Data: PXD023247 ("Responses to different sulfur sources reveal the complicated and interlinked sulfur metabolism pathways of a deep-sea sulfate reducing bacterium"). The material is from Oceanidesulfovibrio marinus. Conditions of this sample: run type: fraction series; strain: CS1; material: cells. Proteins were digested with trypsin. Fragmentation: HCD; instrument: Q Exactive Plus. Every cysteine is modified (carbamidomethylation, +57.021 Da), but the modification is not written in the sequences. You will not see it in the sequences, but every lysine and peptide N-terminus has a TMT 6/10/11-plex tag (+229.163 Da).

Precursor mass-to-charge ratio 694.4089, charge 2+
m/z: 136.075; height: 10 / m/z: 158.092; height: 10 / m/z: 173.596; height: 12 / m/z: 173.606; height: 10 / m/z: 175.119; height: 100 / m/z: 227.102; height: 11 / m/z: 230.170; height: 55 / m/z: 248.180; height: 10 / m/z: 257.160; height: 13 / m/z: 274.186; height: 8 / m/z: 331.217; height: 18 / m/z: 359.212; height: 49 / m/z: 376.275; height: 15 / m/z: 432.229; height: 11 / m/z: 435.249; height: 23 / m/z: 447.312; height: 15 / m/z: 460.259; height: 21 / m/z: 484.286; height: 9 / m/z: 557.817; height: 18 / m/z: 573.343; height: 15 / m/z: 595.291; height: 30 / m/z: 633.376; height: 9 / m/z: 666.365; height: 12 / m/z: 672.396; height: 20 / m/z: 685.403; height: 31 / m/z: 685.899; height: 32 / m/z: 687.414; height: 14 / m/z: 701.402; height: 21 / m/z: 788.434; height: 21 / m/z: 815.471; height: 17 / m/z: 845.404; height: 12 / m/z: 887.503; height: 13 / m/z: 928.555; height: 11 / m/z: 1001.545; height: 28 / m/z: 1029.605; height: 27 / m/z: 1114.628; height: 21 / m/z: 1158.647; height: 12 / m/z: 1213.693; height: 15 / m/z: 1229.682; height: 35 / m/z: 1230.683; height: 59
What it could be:
- ETLQSVNLVR | high
Molecular formula: C57[13C]4H107N16[15N]O19
Error: -0.1 ppm
Explained intensity: 63%
Bond coverage: 9 of 9
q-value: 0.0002
Neutral mass: 1386.803 Da
Fragment ions:
* 175.119 = y1
* 230.170 = intact tag
* 359.212 = b1
* 685.899 = precursor-17(2+)
* 685.403 = precursor-18(2+)
* 1001.545 = b7
* 1029.605 = y9
* 701.402 = b4
* 788.434 = b5
* 1114.628 = b8
* 460.259 = b2
* 331.217 = a1
* 815.471 = y7
* 1213.693 = b9
* 573.343 = b3
* 687.414 = y6
* 887.503 = b6
* 257.160 = y2-17
* 928.555 = y8
* 158.092 = y1-17
* 484.286 = y4-17
* 274.186 = y2